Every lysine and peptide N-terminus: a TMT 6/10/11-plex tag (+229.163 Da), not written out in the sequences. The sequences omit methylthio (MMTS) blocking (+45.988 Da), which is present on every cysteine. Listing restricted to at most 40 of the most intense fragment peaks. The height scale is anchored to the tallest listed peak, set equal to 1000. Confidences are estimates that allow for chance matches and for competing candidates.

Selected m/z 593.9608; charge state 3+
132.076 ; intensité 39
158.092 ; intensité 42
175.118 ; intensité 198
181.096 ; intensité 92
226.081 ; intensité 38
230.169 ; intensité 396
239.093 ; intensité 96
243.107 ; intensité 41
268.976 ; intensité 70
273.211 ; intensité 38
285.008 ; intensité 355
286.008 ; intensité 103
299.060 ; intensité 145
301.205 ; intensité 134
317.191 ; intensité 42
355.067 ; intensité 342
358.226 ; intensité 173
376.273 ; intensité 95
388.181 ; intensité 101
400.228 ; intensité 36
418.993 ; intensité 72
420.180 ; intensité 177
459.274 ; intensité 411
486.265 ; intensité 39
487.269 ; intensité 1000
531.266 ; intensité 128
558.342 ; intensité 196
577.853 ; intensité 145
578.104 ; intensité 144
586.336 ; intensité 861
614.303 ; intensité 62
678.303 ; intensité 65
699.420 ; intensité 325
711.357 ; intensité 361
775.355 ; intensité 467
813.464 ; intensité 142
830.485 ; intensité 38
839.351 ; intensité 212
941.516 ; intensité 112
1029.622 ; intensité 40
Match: AGEVINQPM(ox)MM(ox)AAR
Estimated probability: 40%
Next best: AGEVINQPM(ox)M(ox)MAAR (prob. 30%); AGEVINQPMM(ox)M(ox)AAR (prob. 25%)
Same sequence; the site is what is uncertain.
Annotated peaks (top candidate): 158.092 y1-NH3, 175.118 y1, 230.169 tag ion, 243.107 internal NQ, 273.211 a1, 301.205 b1, 317.191 y3, 358.226 b2, 388.181 y7-CH4SO²⁺, 400.228 y4-CH4SO, 420.180 y7²⁺, 459.274 a3, 487.269 b3, 531.266 y5-CH4SO, 558.342 a4, 586.336 b4, 678.303 y6-CH4SO, 699.420 b5, 775.355 y7-CH4SO, 813.464 b6, 839.351 y7, 941.516 b7

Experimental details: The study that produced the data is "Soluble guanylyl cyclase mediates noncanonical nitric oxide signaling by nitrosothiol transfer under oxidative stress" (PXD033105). Organisms in this study: Mus musculus and Rattus norvegicus. Protein digestion was performed with trypsin. Acquisition was done on Q Exactive HF.